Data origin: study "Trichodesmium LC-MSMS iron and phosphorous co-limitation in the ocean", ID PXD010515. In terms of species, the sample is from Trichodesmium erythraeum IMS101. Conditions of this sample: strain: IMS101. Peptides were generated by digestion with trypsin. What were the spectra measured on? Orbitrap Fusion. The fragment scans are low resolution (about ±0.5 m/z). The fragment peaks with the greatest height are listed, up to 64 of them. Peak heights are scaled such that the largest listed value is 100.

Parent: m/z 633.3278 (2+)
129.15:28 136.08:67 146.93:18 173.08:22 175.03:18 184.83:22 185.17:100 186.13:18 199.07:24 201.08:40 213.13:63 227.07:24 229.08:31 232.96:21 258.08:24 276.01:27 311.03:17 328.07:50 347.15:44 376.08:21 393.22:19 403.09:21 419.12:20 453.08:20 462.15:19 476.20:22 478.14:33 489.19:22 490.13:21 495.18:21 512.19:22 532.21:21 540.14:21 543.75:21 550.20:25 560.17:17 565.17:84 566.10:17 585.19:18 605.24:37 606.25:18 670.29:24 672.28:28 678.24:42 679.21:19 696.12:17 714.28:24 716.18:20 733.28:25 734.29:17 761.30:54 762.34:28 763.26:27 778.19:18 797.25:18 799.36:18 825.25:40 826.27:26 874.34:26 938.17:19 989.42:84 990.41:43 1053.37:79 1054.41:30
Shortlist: {"VLDLM[+15.9949]LSMAEK": "99%"}
Mods: oxidation on M5; Error: +0.3 ppm; Share of listed intensity explained: 36%; Cleavages seen: 9 of 10; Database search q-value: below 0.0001; From protein: Glyceraldehyde-3-phosphate dehydrogenase (Tery_2881, Q110M1); Residues: 327-337; Organism: Trichodesmium erythraeum; Stretches of unproven order: V1-L2
Assigned peaks: 146.93 (y1), 185.17 (a2), 213.13 (b2), 258.08 (y2-H2O), 276.01 (y2), 328.07 (b3), 347.15 (y3), 478.14 (y4), 565.17 (y5), 566.10 (y5 13C), 678.24 (y6), 679.21 (y6 13C), 825.25 (y7), 826.27 (y7 13C), 1053.37 (y9), 1054.41 (y9 13C)